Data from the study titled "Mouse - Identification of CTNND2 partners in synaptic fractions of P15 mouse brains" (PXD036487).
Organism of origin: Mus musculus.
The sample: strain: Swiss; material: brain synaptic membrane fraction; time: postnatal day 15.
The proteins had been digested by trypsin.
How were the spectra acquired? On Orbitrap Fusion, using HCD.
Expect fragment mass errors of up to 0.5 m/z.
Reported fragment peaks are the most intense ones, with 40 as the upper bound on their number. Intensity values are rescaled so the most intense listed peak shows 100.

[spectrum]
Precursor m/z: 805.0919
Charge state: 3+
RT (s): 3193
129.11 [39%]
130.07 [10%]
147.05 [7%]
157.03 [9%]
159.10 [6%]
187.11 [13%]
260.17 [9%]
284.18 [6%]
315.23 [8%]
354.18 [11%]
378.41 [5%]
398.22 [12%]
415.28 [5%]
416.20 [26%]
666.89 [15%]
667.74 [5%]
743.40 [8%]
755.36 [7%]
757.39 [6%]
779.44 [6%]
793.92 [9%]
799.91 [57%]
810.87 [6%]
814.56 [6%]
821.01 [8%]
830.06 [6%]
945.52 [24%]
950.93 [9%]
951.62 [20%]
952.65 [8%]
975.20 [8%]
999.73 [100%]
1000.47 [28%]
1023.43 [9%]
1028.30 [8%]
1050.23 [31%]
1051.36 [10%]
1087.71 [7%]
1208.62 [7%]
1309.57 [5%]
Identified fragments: 147.05 [y1+ +K]; 260.17 [y2+ +L]; 755.36 [y7+]; 378.41 [y7++]; 951.62 [y9+ +PV]; 1208.62 [y11+ +QE]; 950.93 [y17++]; 999.73 [y18++ +P]; 666.89 [y18+++]; 1050.23 [y19++ +T]; 743.40 [y20+++ +K]; 187.11 [b2+ +GE]; 315.23 [b3+ +K]; 416.20 [b4+ +T]; 830.06 [b15++]; 1028.30 [b19++]; 129.11 [y1-H2O+]; 398.22 [b4-H2O+]; 354.18 [b7-H2O++]; 821.01 [b15-H2O++]; 159.10 [a2+]; 952.65 [y9+ iso1]
Rank 1: GEKTPPDTELHQEPVPADLVLK [almost certain]
Modifications: none | Elemental formula: C107H173N27O36 | Calculated monoisotopic mass: 2412.2537 Da | Precursor error: +0.1 ppm | Intensity explained: 62% | Backbone bonds with an ion: 10 of 21 | Precursor neutral mass: 2412.254 Da | Order taken from the database: G1-E2, P6-H11, Q12-E13, P14-V15, P16-L19